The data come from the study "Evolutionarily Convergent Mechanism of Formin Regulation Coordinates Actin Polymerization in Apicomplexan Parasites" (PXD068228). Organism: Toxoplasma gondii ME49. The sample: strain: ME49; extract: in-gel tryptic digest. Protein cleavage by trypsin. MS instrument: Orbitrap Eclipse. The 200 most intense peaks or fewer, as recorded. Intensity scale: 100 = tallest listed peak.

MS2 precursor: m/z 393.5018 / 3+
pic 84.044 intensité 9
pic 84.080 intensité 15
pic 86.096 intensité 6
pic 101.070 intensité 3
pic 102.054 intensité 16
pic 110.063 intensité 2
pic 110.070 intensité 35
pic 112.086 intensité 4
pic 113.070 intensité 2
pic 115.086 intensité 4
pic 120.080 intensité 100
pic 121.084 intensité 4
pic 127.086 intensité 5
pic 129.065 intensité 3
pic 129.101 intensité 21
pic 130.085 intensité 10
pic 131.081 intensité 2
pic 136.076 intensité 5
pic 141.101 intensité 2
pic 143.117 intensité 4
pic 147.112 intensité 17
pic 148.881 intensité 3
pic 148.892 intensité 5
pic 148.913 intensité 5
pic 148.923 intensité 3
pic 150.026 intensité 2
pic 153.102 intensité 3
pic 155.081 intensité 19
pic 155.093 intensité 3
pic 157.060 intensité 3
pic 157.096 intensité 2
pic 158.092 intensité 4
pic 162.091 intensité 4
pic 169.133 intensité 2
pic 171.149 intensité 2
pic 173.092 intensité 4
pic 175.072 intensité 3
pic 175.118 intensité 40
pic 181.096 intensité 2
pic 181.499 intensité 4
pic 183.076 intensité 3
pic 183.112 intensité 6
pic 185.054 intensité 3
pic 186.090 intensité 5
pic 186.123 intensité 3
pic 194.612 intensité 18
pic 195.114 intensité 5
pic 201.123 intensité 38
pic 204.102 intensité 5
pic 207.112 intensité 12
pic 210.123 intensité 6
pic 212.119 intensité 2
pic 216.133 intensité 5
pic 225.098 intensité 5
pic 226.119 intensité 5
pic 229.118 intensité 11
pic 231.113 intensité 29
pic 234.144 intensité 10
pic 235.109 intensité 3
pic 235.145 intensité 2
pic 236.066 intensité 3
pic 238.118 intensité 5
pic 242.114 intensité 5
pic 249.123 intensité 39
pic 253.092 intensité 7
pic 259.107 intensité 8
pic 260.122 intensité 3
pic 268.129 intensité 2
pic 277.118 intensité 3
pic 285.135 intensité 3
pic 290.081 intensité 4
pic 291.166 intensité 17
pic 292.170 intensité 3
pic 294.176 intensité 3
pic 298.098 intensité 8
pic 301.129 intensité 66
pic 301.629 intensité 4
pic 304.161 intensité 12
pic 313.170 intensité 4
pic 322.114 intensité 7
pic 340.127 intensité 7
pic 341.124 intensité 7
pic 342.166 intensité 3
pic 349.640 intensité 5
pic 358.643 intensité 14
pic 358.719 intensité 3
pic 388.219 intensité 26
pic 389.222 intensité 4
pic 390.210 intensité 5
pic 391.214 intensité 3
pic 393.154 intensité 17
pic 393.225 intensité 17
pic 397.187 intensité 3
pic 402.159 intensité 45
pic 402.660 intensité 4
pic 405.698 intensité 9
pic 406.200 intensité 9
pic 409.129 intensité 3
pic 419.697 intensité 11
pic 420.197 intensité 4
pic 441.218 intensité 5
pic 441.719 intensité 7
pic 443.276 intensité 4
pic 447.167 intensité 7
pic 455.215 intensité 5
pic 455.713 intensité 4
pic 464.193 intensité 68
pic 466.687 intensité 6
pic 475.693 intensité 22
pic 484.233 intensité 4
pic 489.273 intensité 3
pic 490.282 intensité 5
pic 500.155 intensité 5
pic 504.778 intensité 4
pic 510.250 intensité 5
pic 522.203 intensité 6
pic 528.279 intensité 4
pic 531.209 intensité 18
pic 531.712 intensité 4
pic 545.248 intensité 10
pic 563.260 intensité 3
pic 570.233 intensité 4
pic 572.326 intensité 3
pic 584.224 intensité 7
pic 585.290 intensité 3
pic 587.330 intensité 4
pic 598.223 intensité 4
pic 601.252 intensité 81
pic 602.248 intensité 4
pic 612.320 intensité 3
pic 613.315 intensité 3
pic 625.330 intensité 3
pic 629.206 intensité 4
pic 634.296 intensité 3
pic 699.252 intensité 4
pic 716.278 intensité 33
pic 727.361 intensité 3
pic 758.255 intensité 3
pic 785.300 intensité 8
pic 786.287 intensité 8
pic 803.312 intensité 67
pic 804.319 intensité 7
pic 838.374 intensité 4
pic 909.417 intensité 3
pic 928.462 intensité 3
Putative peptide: VEFSDHC[Carbamidomethyl]ER 99%
Modified residues: carbamidomethylation on C7 | Formula: C48H71N15O18S | Monoisotopic mass: 1177.4822 Da | Precursor error: +1.1 ppm | Explained intensity: 60% | Bond coverage: 7 of 8 | From protein: Kinesin heavy chain, putative (TGME49_273560, A0A125YU28) | Protein positions: 1202-1210 | Organism: Toxoplasma gondii | Order taken from the database: V1-E2
What each peak is: 84.044: imm(E-H2O), 102.054: imm(E), 110.070: imm(H), 112.086: imm(R-NH3), 120.080: imm(F), 121.084: imm(F) 13C, 158.092: y1-NH3, 175.118: y1, 201.123: a2, 207.112: internal FS-CO, 225.098: internal DH-CO, 229.118: b2, 235.109: internal FS, 249.123: internal EF-CO, 253.092: internal DH, 259.107: internal EF-H2O, 277.118: internal EF, 290.081: internal C[Carbamidomethyl]E, 298.098: internal HC[Carbamidomethyl], 301.129: y4++, 301.629: y4++ 13C, 304.161: y2, 322.114: internal SDH-H2O, 340.127: internal SDH, 349.640: y5-H2O++, 358.643: y5++, 402.159: y6++, 402.660: y6++ 13C, 447.167: y3-NH3, 464.193: y3, 466.687: y7-H2O++, 475.693: y7++, 500.155: internal SDHC[Carbamidomethyl], 531.209: y8-H2O++, 531.712: y8-H2O++ 13C, 584.224: y4-NH3, 601.252: y4, 699.252: y5-NH3, 716.278: y5, 785.300: y6-H2O, 786.287: y6-NH3, 803.312: y6, 804.319: y6 13C